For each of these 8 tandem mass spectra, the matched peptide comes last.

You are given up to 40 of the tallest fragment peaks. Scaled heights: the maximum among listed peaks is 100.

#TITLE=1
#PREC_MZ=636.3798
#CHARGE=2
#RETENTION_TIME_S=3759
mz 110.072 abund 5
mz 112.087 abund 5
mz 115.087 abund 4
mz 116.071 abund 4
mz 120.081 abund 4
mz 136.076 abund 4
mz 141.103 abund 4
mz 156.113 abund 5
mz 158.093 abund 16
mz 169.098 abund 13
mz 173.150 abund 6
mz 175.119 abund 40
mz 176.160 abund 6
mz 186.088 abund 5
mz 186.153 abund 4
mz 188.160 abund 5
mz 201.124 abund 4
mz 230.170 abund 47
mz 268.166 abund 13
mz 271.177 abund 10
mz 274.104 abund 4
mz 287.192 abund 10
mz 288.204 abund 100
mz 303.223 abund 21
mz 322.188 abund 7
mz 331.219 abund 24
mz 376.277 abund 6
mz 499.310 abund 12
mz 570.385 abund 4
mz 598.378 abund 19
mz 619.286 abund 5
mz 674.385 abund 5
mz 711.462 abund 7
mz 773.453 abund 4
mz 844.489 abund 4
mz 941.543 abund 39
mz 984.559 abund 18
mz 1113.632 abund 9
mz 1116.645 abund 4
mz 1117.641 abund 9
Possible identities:
* (tmt)-TPAVLSADLR, secure, 99%
Calculated monoisotopic mass: 1270.7448 Da
Bonds covered: 7 of 9
Source protein: Electron transfer flavoprotein subunit beta (Etfb, Q8MR58)
Organism: Drosophila melanogaster
Neutral mass: 1270.745 Da
Peak identities: 112.09 R-NH3 immonium, 141.10 int(PA-CO), 158.09 y1-NH3, 169.10 int(PA), 175.12 y1, 201.12 int(LS), 230.17 tag ion, 268.17 int(PAV), 271.18 y2-NH3, 274.10 int(SAD), 288.20 y2, 303.22 a1, 331.22 b1, 499.31 b3, 570.39 a4, 598.38 b4, 674.39 y6, 711.46 b5, 773.45 y7, 844.49 y8, 941.54 y9, 984.56 b8

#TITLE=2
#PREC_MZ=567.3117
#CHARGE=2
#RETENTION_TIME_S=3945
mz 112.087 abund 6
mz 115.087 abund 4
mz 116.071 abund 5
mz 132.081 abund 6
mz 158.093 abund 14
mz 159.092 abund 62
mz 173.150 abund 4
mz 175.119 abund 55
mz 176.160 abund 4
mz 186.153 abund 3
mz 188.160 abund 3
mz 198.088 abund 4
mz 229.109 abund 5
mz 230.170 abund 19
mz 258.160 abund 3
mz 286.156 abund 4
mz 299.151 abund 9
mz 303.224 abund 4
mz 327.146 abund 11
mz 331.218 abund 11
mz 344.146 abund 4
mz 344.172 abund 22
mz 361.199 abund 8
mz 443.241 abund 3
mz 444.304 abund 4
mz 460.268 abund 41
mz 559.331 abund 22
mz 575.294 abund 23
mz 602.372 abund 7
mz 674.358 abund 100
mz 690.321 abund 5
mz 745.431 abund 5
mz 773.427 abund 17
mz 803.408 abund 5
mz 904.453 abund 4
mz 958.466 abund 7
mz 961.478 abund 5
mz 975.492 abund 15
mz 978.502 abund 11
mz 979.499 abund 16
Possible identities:
* (tmt)-TIDDVWR, secure, 99%
Calculated monoisotopic mass: 1132.6080 Da
Bonds covered: 6 of 6
Source protein: Sideroflexin-1-3 (Sfxn1-3, Q9VN13)
Organism: Drosophila melanogaster
Neutral mass: 1132.609 Da
Peak identities: 112.09 R-NH3 immonium, 158.09 y1-NH3, 159.09 W immonium, 175.12 y1, 230.17 tag ion, 258.16 int(VW-CO), 286.16 int(VW), 303.22 a1, 331.22 b1, 344.15 int(IDD), 344.17 y2-NH3, 361.20 y2, 443.24 y3-NH3, 444.30 b2, 460.27 y3, 559.33 b3, 575.29 y4, 674.36 b4, 690.32 y5, 745.43 a5, 773.43 b5, 803.41 y6

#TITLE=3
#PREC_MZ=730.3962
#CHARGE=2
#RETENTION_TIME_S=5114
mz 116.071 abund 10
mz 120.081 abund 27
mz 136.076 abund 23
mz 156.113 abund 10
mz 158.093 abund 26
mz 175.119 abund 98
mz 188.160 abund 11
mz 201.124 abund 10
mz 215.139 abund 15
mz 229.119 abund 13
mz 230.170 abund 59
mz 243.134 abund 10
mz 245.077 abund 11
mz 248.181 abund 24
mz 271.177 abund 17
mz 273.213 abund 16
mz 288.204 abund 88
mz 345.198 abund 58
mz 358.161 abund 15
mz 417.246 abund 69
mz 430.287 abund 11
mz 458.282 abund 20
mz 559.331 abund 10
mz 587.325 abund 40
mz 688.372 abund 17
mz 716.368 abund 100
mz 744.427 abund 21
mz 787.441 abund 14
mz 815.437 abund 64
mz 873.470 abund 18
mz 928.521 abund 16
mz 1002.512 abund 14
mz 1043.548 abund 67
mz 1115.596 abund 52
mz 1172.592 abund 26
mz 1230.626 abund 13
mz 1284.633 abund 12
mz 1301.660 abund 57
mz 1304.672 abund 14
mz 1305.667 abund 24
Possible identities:
* (tmt)-DLEEVLDEIR, secure, 99%
Calculated monoisotopic mass: 1458.7769 Da
Bonds covered: 9 of 9
Source protein: Leucine-rich PPR motif-containing protein, mitochondrial (bsf, Q9VJ86)
Organism: Drosophila melanogaster
Neutral mass: 1458.778 Da
Peak identities: 158.09 y1-NH3, 175.12 y1, 201.12 int(EV-CO), 215.14 int(LE-CO), 229.12 int(EV), 230.17 tag ion, 243.13 int(LE), 245.08 int(DE), 271.18 y2-NH3, 288.20 y2, 345.20 b1, 358.16 int(EEV), 417.25 y3, 430.29 a2, 458.28 b2, 559.33 a3, 587.33 b3, 688.37 a4, 716.37 b4, 744.43 y6, 787.44 a5, 815.44 b5, 873.47 y7, 928.52 b6, 1002.51 y8, 1043.55 b7, 1115.60 y9, 1172.59 b8

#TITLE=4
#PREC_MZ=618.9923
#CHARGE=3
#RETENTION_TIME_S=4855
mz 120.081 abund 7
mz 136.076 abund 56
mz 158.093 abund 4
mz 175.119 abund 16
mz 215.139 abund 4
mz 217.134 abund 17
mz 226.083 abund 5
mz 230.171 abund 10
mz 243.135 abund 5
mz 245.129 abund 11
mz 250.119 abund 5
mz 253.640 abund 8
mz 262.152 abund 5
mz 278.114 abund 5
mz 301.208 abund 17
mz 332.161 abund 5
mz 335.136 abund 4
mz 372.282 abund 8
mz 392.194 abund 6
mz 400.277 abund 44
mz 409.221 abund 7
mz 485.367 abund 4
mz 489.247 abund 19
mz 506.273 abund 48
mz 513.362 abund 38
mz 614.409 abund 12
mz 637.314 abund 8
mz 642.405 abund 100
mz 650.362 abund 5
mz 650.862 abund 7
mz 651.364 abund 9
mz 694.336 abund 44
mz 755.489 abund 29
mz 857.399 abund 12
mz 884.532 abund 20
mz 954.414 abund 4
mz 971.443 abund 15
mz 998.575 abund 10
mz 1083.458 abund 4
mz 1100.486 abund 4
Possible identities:
* (tmt)-AVIELENYGMPFSR, secure, 99%
Calculated monoisotopic mass: 1853.9549 Da
Bonds covered: 13 of 13
Source protein: Succinate dehydrogenase [ubiquinone] flavoprotein subunit, mitochondrial (SdhA, Q94523)
Organism: Drosophila melanogaster
Neutral mass: 1853.955 Da
Peak identities: 120.08 F immonium, 136.08 Y immonium, 158.09 y1-NH3, 175.12 y1, 215.14 int(IE-CO), 217.13 int(PF-CO), 230.17 tag ion, 243.14 int(IE), 245.13 int(PF), 250.12 int(NY-CO), 253.64 y4++, 262.15 y2, 278.11 int(NY), 301.21 b1, 332.16 int(PFS), 335.14 int(NYG), 372.28 a2, 392.19 y3-NH3, 400.28 b2, 409.22 y3, 485.37 a3, 489.25 y4-NH3, 506.27 y4, 513.36 b3, 614.41 a4, 637.31 y5, 642.41 b4, 694.34 y6, 755.49 b5, 857.40 y7, 884.53 b6, 954.41 y8-NH3, 971.44 y8, 998.58 b7, 1083.46 y9-NH3, 1100.49 y9

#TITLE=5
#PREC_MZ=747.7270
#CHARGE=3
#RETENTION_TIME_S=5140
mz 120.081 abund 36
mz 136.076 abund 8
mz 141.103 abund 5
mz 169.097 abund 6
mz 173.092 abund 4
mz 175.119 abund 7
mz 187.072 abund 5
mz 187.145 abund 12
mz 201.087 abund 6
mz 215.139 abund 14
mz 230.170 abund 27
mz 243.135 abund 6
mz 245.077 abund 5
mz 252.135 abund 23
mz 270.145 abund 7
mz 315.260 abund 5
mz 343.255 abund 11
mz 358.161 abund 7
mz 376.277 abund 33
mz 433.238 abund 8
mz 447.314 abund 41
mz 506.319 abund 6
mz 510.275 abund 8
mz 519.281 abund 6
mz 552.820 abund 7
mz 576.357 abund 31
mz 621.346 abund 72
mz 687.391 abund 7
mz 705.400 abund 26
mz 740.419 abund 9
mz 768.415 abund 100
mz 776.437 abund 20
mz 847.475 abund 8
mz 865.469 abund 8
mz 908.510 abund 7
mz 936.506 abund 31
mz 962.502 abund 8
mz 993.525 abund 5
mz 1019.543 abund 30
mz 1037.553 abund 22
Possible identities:
* (tmt)-IYDFPATLEDAAEEAK(tmt), secure, 99%
Calculated monoisotopic mass: 2240.1618 Da
Bonds covered: 14 of 15
Source protein: Protein peanut (pnut, P40797)
Organism: Drosophila melanogaster
Neutral mass: 2240.159 Da
Peak identities: 120.08 F immonium, 136.08 Y immonium, 141.10 int(PA-CO), 169.10 int(PA), 173.09 int(AT), 187.07 int(DA), 187.15 int(TL-CO), 201.09 int(AE), 215.14 int(TL), 230.17 tag ion, 243.14 int(LE), 245.08 int(ED), 252.14 int(PAT-H2O), 270.15 int(PAT), 315.26 a1, 343.26 b1, 358.16 int(LED), 376.28 y1, 447.31 y2, 506.32 b2, 576.36 y3, 621.35 b3, 687.39 y4-H2O, 705.40 y4, 740.42 a4, 768.42 b4, 776.44 y5, 847.48 y6, 865.47 b5, 908.51 a6, 936.51 b6, 962.50 y7, 1019.54 b7-H2O, 1037.55 b7

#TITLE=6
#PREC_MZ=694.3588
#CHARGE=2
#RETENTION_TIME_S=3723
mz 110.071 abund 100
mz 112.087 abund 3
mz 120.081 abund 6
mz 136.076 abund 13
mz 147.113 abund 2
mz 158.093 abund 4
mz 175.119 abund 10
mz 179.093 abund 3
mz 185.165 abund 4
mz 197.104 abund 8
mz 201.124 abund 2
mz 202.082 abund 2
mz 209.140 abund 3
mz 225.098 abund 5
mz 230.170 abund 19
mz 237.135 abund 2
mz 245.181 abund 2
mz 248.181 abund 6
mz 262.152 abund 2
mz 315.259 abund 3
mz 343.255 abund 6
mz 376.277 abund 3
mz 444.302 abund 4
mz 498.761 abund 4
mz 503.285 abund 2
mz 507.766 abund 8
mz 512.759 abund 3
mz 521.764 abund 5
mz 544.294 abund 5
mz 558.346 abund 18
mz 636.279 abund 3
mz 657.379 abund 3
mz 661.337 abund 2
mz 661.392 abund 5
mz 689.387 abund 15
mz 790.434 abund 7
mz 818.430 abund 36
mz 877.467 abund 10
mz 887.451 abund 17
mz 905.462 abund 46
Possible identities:
* (tmt)-ITNMESHVID, secure, 98%
Calculated monoisotopic mass: 1386.7016 Da
Bonds covered: 7 of 9
Neutral mass: 1386.703 Da
Peak identities: 110.07 H immonium, 197.10 int(SH-CO), 209.14 int(HV-CO), 225.10 int(SH), 230.17 tag ion, 237.14 int(HV), 315.26 a1, 343.26 b1, 444.30 b2, 512.76 b7-H2O++, 521.76 b7++, 558.35 b3, 661.39 a4, 689.39 b4, 790.43 a5, 818.43 b5, 877.47 a6, 887.45 b6-H2O, 905.46 b6

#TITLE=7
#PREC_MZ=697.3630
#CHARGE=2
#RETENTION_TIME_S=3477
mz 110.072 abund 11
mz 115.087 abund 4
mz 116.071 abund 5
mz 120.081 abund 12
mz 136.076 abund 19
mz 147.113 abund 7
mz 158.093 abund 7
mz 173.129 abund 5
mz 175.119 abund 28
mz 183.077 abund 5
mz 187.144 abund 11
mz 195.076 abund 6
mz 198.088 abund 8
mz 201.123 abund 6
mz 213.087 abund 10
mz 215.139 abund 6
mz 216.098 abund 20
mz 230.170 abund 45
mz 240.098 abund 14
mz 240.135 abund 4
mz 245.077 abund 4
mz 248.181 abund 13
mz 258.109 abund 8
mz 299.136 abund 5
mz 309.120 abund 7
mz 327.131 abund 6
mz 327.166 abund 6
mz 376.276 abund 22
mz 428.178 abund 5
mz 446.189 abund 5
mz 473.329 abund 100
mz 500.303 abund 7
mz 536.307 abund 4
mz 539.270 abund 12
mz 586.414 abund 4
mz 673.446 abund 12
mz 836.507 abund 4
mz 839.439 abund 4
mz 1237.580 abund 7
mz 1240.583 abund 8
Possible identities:
* (ac)-ASGVTVSDVC(cam)K(tmt), probable, 90%
Calculated monoisotopic mass: 1392.7122 Da
Bonds covered: 3 of 10
Source protein: Cofilin/actin-depolymerizing factor homolog (tsr, P45594)
Organism: Drosophila melanogaster
Neutral mass: 1392.711 Da
Peak identities: 183.08 b2-H2O, 230.17 tag ion, 240.10 b3-H2O, 258.11 b3, 376.28 y1, 536.31 y2

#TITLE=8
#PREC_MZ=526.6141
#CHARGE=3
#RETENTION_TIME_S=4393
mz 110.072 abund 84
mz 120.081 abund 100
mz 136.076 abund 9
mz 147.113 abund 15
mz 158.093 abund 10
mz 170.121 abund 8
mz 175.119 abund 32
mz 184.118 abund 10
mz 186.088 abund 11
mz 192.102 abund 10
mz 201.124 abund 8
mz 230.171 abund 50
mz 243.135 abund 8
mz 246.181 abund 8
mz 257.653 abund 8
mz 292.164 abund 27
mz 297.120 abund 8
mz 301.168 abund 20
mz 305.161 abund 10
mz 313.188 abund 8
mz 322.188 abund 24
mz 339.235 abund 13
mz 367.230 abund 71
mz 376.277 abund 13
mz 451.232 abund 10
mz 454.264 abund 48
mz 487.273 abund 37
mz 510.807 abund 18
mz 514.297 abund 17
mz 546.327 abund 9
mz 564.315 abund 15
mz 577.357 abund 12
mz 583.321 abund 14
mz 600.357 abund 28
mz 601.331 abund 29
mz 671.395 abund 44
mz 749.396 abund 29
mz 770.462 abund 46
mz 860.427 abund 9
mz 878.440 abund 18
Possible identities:
* (tmt)-HFSVEGQLEFR, secure, 99%
Calculated monoisotopic mass: 1576.8201 Da
Bonds covered: 9 of 10
Source protein: Heat shock protein 83 (Hsp83, P02828)
Organism: Drosophila melanogaster
Neutral mass: 1576.820 Da
Peak identities: 110.07 H immonium, 120.08 F immonium, 158.09 y1-NH3, 175.12 y1, 184.12 b1++, 186.09 int(GQ), 230.17 tag ion, 243.14 int(LE), 257.65 b2++, 292.16 b3-H2O++, 301.17 b3++, 305.16 y2-NH3, 322.19 y2, 339.24 a1, 367.23 b1, 451.23 y3, 514.30 b2, 564.32 y4, 583.32 b3-H2O, 601.33 b3, 749.40 y6, 860.43 y7-H2O, 878.44 y7

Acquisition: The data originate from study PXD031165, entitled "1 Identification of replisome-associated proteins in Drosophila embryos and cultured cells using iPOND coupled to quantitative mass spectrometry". Sample source (organism): Drosophila melanogaster. Recorded for this sample: extract: iPOND streptavidin pull-down of EdU-labelled nascent chromatin; multiplexed conditions: EdU pulse and thymidine chase replicates. The digest was prepared with trypsin. For these spectra the fragmentation method was HCD.